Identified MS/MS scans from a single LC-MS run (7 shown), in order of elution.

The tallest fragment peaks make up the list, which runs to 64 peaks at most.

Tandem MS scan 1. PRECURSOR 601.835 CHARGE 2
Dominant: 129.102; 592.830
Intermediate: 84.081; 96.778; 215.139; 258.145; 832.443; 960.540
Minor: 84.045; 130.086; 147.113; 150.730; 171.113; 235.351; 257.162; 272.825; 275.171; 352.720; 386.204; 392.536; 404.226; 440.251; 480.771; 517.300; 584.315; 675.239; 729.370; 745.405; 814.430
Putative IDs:
1. ELKSEVLEQK: high, 99%
PTMs: none
Matched intensity: 82%
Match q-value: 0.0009
Peak assignments: 147.113 y1, 275.171 y2, 517.300 y4, 745.405 y6, 832.443 y7, 960.540 y8, 480.771 y8++, 129.102 y1-H2O, 130.086 y1-NH3, 257.162 y2-H2O, 258.145 y2-NH3, 386.204 y3-H2O, 814.430 y7-H2O, 440.251 b4-H2O, 215.139 a2, 592.830 prec-H2O++, 84.045 Imm-E-H2O, 84.081 Imm-K-NH3

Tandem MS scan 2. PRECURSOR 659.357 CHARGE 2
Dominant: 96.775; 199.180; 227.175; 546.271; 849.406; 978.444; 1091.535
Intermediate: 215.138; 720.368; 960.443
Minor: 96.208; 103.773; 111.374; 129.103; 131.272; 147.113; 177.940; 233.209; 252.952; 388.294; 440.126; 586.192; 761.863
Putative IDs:
1. LLIEEGC(cam)DIKK: high, 99%
PTMs: carbamidomethylation on C7
Matched intensity: 76%
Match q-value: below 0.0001
Peak assignments: 147.113 y1, 388.294 y3, 720.368 y6, 849.406 y7, 978.444 y8, 1091.535 y9, 546.271 y9++, 227.175 b2, 129.103 y1-H2O, 960.443 y8-H2O, 199.180 a2

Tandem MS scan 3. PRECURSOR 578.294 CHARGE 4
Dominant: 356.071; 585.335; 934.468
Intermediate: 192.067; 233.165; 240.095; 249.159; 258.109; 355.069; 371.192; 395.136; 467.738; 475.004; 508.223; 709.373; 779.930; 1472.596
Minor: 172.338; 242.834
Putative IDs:
1. AC(cam)YIINSAIEQIPHDPELAR: fairly high, 90%
PTMs: carbamidomethylation on C2
Matched intensity: 64%
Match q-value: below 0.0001
Peak assignments: 585.335 y5, 934.468 y8, 467.738 y8++, 709.373 y12++, 395.136 b3, 508.223 b4, 240.095 int EQ-H2O, 258.109 int EQ, 371.192 int IEQ

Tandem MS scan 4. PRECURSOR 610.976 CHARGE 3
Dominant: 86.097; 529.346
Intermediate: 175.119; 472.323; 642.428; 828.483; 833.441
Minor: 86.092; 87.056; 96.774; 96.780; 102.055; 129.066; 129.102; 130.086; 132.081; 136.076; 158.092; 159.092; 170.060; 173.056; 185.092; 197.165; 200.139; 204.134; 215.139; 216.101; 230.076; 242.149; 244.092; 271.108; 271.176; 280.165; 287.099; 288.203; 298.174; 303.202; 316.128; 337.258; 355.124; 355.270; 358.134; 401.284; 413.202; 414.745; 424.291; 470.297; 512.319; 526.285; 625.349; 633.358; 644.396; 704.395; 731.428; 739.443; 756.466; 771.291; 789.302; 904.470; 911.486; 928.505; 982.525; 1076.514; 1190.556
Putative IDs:
1. WEEGGETLTPSLDLVGK: fairly high, 90%
PTMs: none
Matched intensity: 32%
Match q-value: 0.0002
Peak assignments: 204.134 y2, 303.202 y3, 644.396 y6, 731.428 y7, 828.483 y8, 414.745 y8++, 316.128 b2, 789.302 b7, 129.102 y1-H2O, 130.086 y1-NH3, 771.291 b7-H2O, 244.092 int EGG, 280.165 int PSL-H2O, 298.174 int PSL, 413.202 int PSLD, 526.285 int PSLDL, 86.097 Imm-L/I, 102.055 Imm-E, 159.092 Imm-W
Apparently also in the isolation window: KLLDYAEAGDNIGALLR [z=3] - 175.119 y1, 288.203 y2, 355.270 b3, 401.284 y3, 470.297 b4, 472.323 y4, 529.346 y5, 633.358 b5, 642.428 y6, 704.395 b6, 756.466 y7, 833.441 b7, 904.470 b8

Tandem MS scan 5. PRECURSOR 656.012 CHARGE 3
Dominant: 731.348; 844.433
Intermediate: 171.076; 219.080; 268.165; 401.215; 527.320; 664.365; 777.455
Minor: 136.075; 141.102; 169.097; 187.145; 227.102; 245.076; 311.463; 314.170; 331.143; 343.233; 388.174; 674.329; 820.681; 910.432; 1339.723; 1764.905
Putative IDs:
1. DMPAVLPEGLVIGC(cam)IPER: fairly high, 90%
PTMs: carbamidomethylation on C14
Matched intensity: 67%
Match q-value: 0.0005
Peak assignments: 401.215 y3, 674.329 y5, 731.348 y6, 844.433 y7, 910.432 b9, 219.080 a2, 141.102 int PA-CO, 169.097 int PA, 227.102 int PE, 268.165 int PAV, 331.143 int IGC(cam)

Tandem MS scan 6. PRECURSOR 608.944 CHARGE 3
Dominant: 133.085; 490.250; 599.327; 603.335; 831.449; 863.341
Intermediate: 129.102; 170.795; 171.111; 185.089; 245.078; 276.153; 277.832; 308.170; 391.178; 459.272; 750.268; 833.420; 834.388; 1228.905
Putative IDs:
1. DPGSYDDIMDILVDEK: fairly high, 90%
PTMs: none
Matched intensity: 58%
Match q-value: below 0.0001
Peak assignments: 276.153 y2, 391.178 y3, 490.250 y4, 603.335 y5, 831.449 y7, 750.268 b7, 863.341 b8, 129.102 y1-H2O, 185.089 a2, 245.078 int DE

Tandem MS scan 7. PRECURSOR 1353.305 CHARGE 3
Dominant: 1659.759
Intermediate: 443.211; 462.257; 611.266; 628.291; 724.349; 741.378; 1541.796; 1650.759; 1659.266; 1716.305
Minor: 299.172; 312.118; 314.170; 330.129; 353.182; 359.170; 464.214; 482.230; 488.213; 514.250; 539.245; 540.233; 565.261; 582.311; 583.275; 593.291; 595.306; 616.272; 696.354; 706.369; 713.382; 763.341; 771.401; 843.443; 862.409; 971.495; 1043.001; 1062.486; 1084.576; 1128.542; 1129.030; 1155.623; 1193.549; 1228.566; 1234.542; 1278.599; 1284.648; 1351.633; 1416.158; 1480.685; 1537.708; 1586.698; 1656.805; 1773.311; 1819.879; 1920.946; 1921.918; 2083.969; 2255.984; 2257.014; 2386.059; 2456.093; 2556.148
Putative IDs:
1. ALEEANLPFNEQFVAEGDYTYDSGLEALQHLMSLDK: high, 99%
PTMs: none
Matched intensity: 74%
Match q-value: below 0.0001
Peak assignments: 462.257 y4, 593.291 y5, 706.369 y6, 843.443 y7, 971.495 y8, 1084.576 y9, 1155.623 y10, 1284.648 y11, 1541.796 y14, 771.401 y14++, 1656.805 y15, 1819.879 y16, 1920.946 y17, 2083.969 y18, 1128.542 y20++, 2456.093 y22, 1351.633 y24++, 1659.266 y29++, 314.170 b3, 443.211 b4, 514.250 b5, 628.291 b6, 741.378 b7, 1228.566 b11, 1650.759 y29-NH3++, 611.266 b6-NH3, 724.349 b7-NH3, 713.382 a7, 299.172 int ANL, 312.118 int EEA-H2O, 330.129 int EEA, 359.170 int PFN, 488.213 int PFNE, 616.272 int PFNEQ, 763.341 int PFNEQF, 1659.759 y29++ isotope

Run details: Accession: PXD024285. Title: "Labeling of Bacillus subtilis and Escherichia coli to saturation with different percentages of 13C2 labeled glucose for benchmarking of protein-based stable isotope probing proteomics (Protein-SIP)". The study covers Escherichia coli and Bacillus subtilis subsp. subtilis 6051-HGW. Cell pellets lysed in SDS/DTT buffer at 95 °C, FASP tryptic digestion; 400-800 ng peptides on C18 precolumn and 50 cm PepMap C18 column, 140 min gradient, Q Exactive Plus, MS1 resolution 70,000, data-dependent MS/MS. Peptides were generated by digestion with trypsin. Instrument: Q Exactive Plus; fragmentation: HCD.